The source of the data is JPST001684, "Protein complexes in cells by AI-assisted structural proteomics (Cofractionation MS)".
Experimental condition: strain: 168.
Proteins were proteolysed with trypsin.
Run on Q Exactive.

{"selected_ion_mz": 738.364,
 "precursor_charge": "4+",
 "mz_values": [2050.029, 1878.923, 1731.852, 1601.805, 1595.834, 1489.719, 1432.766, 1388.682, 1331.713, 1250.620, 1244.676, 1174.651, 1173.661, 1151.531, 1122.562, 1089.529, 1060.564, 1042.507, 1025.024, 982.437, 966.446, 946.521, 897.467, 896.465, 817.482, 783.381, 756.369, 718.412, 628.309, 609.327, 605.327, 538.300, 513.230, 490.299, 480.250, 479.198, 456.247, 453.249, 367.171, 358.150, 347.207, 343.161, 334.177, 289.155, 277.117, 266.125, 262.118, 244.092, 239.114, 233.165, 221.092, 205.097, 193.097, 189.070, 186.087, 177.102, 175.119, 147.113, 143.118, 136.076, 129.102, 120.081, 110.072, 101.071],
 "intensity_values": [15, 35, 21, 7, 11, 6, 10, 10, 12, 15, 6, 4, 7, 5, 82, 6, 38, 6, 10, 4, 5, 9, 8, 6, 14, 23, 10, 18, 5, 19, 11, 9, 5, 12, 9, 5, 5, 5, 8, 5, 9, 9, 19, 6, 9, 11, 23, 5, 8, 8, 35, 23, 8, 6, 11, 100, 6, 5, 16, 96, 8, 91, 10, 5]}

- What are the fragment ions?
  y1 +K = 147.113, y4 +TNK = 490.299, y5 +D = 605.327, y6 +L = 718.412, y7 +V = 817.482, y8 +E = 946.521, y9 +N = 1060.564, y10 +I = 1173.661, y11 +A = 1244.676, y12 +S = 1331.713, y13 +T = 1432.766, y14 +Y = 1595.834, b2 +GF = 205.097, b3 +G = 262.118, y1-H2O = 129.102, a2 = 177.102, int(QG) = 186.087, int(GY-CO) = 193.097, int(GY) = 221.092, int(NE) = 244.092, int(IGY) = 334.177, int(NEV) = 343.161, int(GYH) = 358.150, int(INEV) = 456.247, imm. Q = 101.071, imm. H = 110.072, imm. F = 120.081, imm. Y = 136.076

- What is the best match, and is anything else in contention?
  GFGIGYHFYQGQYTSAINEVLDTNKK
Reliability: confident

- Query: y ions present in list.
  y1, y4, y5, y6, y7, y8, y9, y10, y11, y12, y13 and y14.